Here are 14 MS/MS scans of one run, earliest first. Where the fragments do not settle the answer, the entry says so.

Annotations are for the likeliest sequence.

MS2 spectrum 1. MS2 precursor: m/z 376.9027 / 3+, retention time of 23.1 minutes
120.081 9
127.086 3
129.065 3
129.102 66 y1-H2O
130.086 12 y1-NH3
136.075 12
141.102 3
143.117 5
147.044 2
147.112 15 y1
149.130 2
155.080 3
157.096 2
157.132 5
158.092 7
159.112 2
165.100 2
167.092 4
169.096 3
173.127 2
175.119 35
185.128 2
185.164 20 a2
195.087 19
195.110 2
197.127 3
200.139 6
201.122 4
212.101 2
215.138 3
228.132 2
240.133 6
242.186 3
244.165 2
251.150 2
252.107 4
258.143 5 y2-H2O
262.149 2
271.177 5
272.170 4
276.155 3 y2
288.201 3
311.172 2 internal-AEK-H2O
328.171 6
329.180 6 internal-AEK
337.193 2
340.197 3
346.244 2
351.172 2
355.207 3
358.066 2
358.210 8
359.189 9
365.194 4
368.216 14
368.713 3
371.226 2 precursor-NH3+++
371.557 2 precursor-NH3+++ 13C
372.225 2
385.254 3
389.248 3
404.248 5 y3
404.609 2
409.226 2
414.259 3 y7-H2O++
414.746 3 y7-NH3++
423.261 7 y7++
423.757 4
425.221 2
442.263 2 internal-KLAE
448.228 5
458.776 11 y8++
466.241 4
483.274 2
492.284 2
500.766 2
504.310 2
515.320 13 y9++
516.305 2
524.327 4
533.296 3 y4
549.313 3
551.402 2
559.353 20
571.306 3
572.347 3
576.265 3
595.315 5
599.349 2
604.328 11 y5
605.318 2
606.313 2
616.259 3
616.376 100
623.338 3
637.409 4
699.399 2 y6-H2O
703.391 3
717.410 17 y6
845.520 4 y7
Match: VLAKLAEKEK
Match confidence: confident
PTMs: none
Species: Homo sapiens

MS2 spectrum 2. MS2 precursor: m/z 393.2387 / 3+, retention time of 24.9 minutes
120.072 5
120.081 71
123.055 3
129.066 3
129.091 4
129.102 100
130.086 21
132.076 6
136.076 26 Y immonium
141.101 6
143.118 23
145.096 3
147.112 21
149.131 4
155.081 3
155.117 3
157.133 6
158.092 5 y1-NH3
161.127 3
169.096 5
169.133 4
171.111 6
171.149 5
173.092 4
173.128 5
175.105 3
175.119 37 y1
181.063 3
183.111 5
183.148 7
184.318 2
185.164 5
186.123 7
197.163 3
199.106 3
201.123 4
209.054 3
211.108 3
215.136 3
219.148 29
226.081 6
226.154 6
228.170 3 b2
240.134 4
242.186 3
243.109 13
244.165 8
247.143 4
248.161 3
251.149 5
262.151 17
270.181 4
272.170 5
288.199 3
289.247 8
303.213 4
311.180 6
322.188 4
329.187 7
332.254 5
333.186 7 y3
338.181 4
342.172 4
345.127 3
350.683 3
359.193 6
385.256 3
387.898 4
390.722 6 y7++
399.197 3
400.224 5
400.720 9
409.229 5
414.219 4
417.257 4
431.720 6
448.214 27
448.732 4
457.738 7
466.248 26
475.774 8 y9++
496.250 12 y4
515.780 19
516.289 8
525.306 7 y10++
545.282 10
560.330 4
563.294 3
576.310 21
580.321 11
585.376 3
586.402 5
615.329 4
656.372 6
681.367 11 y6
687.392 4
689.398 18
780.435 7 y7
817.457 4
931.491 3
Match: KVGIVGKYGTR
Match confidence: fairly confident
PTMs: none
Species: Homo sapiens

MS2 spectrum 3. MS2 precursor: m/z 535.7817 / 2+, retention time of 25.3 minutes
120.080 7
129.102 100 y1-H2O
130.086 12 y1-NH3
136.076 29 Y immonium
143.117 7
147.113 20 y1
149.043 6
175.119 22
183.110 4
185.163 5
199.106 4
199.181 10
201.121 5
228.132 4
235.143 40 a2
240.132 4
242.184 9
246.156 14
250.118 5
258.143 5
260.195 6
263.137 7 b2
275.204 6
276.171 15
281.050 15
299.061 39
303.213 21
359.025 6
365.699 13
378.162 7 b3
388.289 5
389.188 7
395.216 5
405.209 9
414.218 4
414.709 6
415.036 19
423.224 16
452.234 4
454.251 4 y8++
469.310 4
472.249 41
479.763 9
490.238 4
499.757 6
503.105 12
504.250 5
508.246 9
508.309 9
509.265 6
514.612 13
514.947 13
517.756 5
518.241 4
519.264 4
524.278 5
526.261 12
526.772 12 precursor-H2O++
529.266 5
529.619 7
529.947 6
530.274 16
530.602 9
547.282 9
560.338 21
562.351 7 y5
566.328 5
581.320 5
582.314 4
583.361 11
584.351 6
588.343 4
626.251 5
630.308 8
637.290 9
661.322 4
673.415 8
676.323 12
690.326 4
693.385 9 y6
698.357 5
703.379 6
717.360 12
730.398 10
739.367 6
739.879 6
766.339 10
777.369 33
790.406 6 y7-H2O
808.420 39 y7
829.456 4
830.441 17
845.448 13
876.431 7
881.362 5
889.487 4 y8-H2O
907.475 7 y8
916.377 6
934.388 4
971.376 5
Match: YVDMSVKTK
Match confidence: confident
PTMs: none
Species: Homo sapiens
Apparently also in the isolation window: KGVAINM(ox)VTEEDKR/3 at m/z 535.95, with y1 175.119, y2 303.213, b5 469.310, y4 547.282, y5 676.323, y6 777.369, b8 829.456, y7 876.431

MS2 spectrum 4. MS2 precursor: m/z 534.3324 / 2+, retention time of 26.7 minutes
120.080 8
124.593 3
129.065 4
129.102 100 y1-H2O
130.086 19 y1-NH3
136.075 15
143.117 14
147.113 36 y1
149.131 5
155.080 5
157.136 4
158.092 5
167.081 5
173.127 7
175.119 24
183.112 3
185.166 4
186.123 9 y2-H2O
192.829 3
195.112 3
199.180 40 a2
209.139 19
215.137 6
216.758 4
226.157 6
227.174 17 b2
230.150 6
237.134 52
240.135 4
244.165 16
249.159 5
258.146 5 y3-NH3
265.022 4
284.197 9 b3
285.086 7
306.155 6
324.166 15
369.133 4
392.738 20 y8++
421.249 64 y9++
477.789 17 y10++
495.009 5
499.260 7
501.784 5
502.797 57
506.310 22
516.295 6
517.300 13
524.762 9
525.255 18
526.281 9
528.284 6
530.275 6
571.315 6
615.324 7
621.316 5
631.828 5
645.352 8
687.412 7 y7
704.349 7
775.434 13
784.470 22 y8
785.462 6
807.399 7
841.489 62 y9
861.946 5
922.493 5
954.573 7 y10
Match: ILGPGLNKAGK
Match confidence: confident
PTMs: none
Species: Homo sapiens

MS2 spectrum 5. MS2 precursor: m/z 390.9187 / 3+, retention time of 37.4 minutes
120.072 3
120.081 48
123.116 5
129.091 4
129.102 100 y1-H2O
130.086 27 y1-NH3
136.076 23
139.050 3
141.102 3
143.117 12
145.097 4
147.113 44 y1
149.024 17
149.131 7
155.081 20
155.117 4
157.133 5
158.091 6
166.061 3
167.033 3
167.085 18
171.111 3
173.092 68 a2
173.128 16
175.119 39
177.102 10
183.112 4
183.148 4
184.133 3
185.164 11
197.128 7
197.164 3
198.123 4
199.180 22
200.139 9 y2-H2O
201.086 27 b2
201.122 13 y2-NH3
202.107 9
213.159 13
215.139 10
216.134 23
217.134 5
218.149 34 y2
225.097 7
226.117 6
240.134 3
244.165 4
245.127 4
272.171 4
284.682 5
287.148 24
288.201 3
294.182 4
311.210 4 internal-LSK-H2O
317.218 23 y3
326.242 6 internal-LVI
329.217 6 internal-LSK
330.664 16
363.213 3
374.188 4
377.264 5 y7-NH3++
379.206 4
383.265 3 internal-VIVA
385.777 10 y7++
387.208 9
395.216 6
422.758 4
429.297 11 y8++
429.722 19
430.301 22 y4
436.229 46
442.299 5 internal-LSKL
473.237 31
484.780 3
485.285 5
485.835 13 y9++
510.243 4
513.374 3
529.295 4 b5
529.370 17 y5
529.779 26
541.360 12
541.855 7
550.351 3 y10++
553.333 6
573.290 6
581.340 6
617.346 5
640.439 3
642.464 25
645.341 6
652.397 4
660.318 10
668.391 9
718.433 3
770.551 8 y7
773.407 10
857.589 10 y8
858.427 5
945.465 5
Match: AELSKLVIVAK
Match confidence: confident
PTMs: none
Species: Homo sapiens

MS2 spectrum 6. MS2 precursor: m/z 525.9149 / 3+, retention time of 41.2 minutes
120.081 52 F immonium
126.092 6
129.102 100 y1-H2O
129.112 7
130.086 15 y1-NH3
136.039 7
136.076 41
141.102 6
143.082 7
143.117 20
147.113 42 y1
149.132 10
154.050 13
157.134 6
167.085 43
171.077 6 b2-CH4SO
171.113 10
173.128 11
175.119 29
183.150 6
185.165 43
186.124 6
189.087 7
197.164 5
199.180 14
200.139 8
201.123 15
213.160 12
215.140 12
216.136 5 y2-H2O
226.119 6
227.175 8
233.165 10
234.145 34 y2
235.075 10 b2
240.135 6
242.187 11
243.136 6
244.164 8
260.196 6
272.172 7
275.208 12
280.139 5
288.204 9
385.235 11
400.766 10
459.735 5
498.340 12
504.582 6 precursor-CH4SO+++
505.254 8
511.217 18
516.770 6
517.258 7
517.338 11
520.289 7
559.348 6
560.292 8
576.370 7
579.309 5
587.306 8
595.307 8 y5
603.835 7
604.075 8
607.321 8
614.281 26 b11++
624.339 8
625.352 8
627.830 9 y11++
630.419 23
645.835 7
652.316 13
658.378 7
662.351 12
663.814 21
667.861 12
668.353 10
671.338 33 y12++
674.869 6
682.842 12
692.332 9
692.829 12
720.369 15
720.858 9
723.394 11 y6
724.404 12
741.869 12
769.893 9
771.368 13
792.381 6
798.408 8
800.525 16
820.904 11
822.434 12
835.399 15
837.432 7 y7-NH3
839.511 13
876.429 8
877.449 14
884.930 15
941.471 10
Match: SM(ox)STEGLMKFVDSK
Match confidence: confident
PTMs: oxidation on M2
Species: Homo sapiens

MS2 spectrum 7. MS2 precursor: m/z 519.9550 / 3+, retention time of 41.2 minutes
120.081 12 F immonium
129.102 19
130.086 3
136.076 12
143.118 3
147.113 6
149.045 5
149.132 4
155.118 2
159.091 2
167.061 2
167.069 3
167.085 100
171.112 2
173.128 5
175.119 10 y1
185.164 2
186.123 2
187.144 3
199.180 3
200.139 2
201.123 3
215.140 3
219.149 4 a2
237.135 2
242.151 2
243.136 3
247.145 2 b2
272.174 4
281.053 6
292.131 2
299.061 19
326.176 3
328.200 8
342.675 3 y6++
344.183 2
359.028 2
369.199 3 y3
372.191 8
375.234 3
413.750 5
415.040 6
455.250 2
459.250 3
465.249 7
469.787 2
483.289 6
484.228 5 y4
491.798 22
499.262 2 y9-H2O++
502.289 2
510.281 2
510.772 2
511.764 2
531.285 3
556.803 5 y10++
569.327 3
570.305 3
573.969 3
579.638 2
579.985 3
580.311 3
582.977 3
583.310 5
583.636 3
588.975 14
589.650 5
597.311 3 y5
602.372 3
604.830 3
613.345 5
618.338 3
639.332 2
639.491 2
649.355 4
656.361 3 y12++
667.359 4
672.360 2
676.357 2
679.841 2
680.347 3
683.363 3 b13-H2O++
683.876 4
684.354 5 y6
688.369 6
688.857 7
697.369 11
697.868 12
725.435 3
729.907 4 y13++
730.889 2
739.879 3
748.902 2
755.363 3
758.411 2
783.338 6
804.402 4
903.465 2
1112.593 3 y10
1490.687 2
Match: VFAKPFLASLDGHR
Match confidence: fairly confident
PTMs: none
Species: Homo sapiens

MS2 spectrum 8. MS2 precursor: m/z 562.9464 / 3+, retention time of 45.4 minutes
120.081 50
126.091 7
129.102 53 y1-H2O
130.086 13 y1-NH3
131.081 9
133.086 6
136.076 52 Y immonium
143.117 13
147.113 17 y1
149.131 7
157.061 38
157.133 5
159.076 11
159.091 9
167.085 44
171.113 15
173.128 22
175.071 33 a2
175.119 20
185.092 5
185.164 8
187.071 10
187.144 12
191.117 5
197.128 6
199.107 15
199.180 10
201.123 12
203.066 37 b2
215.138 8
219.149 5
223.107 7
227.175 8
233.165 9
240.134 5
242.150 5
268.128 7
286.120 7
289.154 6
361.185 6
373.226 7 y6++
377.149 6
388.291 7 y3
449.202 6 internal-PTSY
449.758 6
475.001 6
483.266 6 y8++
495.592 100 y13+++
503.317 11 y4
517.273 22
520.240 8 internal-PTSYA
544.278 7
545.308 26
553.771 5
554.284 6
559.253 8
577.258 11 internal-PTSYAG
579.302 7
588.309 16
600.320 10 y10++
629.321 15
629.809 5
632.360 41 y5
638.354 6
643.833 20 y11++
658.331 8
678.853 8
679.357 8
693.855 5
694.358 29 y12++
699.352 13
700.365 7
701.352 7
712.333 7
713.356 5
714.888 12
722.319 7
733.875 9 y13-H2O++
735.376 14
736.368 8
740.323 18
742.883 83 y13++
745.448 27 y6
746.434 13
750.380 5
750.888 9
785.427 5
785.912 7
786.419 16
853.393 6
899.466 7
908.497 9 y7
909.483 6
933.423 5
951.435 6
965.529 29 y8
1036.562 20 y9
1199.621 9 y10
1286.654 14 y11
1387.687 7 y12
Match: SDPTSYAGYIEDLKK
Match confidence: confident
PTMs: none
Species: Homo sapiens

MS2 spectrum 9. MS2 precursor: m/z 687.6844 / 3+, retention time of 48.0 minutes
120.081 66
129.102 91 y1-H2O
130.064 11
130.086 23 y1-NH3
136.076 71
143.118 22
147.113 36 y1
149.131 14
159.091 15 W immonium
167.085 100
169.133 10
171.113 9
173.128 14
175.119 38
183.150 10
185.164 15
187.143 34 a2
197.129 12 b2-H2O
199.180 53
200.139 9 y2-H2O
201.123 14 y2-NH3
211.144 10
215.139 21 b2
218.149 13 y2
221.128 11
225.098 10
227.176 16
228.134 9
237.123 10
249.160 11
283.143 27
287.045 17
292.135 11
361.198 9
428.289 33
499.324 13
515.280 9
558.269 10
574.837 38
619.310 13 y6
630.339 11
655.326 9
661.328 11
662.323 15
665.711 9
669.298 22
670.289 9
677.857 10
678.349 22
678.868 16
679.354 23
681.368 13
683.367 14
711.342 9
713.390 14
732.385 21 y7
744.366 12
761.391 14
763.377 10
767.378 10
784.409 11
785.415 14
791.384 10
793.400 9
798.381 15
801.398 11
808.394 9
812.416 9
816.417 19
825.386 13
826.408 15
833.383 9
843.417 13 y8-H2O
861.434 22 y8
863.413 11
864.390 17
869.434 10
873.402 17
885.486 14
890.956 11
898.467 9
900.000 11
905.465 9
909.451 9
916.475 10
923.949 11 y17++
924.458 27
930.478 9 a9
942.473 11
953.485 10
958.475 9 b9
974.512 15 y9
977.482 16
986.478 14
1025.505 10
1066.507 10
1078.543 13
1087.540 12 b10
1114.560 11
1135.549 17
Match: TLPKMSGGWELELNGTEAK
Match confidence: fairly confident
PTMs: none
Species: Homo sapiens

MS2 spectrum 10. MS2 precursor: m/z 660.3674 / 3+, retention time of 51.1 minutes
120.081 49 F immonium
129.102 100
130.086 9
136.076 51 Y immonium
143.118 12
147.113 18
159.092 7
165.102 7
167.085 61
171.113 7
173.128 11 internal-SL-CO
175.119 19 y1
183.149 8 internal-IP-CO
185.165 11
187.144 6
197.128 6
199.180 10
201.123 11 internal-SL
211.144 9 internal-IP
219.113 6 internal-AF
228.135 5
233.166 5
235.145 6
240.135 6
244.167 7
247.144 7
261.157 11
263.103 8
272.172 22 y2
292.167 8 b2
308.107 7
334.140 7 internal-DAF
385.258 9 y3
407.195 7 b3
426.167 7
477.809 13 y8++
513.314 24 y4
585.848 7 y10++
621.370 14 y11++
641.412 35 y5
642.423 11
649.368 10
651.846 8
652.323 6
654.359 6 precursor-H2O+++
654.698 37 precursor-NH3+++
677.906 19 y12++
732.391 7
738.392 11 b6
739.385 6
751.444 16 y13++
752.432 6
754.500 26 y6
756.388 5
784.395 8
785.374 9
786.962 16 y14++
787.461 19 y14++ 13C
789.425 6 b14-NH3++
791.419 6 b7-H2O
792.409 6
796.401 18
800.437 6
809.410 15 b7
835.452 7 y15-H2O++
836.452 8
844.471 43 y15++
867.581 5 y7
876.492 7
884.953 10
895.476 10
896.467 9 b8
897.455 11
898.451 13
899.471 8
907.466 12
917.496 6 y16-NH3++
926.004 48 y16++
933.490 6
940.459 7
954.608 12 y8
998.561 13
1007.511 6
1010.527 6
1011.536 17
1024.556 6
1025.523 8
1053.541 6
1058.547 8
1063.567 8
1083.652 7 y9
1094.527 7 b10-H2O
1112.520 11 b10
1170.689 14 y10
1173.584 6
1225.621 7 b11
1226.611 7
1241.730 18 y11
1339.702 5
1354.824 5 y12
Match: KYDAFLASESLIKQIPR
Match confidence: confident
PTMs: none
Species: Homo sapiens

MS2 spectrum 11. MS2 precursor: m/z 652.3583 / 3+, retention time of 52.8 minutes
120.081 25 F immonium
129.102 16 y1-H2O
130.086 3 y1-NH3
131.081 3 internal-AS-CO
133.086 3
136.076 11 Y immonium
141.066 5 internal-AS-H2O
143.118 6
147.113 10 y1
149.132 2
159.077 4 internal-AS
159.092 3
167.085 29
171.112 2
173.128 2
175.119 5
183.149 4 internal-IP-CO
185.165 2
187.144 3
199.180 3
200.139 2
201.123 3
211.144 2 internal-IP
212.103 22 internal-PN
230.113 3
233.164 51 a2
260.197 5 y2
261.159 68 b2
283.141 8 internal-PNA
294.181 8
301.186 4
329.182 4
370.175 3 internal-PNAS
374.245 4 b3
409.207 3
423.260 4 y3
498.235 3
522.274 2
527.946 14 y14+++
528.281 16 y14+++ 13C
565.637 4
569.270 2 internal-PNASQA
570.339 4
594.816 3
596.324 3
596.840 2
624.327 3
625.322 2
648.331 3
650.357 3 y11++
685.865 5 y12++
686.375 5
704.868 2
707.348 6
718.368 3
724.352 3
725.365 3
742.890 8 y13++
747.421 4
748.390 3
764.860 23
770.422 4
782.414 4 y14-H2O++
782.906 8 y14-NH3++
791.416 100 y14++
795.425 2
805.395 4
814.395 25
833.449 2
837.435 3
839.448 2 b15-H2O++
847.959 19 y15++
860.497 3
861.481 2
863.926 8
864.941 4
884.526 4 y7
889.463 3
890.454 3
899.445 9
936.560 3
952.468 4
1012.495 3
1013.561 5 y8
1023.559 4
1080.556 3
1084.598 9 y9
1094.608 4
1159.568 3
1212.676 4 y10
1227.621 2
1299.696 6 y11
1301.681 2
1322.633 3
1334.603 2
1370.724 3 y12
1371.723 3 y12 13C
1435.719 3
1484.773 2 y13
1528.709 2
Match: FLIPNASQAESKVFYLK
Match confidence: confident
PTMs: none
Species: Homo sapiens

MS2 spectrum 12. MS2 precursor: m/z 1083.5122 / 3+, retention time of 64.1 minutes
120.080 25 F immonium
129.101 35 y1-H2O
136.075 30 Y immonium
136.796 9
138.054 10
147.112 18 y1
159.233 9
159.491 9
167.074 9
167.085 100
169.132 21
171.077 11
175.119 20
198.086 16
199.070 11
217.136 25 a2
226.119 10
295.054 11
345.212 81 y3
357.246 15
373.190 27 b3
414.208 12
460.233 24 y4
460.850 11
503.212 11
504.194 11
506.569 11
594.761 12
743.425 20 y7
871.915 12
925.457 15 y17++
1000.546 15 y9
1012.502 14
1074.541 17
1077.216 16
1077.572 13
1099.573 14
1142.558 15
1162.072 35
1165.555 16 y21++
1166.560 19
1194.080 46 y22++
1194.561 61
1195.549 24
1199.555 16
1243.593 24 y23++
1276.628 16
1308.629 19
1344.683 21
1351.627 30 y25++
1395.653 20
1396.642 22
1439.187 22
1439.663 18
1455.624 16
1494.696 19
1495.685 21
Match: IMQSSSEVGYDAMAGDFVNM(ox)VEKGIIDPTK
Match confidence: leaning
Lower-ranked matches: IMQSSSEVGYDAM(ox)AGDFVNMVEKGIIDPTK, doubtful
Species: Homo sapiens

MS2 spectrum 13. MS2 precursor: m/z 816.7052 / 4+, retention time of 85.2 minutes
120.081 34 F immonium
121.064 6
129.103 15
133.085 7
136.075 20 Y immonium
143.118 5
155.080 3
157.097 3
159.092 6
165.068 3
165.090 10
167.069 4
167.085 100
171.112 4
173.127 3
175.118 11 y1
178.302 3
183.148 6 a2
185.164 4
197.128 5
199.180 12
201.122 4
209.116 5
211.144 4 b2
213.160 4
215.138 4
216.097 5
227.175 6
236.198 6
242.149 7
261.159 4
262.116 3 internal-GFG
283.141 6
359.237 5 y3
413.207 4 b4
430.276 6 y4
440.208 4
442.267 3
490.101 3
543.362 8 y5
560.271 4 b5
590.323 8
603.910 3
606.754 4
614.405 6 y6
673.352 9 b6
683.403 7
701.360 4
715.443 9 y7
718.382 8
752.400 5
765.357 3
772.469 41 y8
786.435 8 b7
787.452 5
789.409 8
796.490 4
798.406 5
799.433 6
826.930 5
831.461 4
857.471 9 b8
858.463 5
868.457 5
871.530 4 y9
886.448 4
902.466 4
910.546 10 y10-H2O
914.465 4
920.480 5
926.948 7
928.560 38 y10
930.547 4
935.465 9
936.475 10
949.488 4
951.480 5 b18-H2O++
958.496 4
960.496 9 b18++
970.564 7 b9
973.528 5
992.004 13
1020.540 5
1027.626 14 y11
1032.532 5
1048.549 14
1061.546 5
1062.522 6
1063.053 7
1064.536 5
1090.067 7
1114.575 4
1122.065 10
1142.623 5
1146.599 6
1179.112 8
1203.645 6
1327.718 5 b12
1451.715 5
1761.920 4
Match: PLSDFILALKDNPYFGAGFGLVGVGTALALAR
Match confidence: fairly confident
PTMs: none
Species: Homo sapiens

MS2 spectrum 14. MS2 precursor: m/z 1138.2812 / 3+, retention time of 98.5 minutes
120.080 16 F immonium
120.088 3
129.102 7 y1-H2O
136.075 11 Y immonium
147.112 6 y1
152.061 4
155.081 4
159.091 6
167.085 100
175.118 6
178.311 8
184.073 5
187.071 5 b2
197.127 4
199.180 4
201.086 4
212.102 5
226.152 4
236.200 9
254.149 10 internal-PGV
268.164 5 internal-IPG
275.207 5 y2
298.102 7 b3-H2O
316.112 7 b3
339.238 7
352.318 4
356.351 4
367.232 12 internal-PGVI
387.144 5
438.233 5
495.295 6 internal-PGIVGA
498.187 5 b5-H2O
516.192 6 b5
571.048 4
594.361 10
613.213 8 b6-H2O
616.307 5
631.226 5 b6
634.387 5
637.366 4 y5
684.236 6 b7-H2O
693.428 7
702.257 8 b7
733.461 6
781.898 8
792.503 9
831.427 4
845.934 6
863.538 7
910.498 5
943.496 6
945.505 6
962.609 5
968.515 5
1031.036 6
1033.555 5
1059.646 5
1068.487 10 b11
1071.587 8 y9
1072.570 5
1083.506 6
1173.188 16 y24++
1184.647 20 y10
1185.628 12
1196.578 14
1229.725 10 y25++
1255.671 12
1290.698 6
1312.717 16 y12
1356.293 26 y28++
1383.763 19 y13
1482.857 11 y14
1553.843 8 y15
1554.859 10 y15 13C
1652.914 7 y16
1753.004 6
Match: EGEEADAPGVIPGIVGAVVVAVAGAISSFIAYQKK
Match confidence: confident
PTMs: none
Species: Homo sapiens

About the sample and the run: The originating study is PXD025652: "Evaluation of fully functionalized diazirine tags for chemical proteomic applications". Material from Homo sapiens was analysed. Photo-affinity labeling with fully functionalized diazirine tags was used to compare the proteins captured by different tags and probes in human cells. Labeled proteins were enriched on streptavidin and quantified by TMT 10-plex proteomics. Protein cleavage by trypsin. The peptide ions were fragmented by HCD; the mass spectrometer was Orbitrap Fusion Lumos.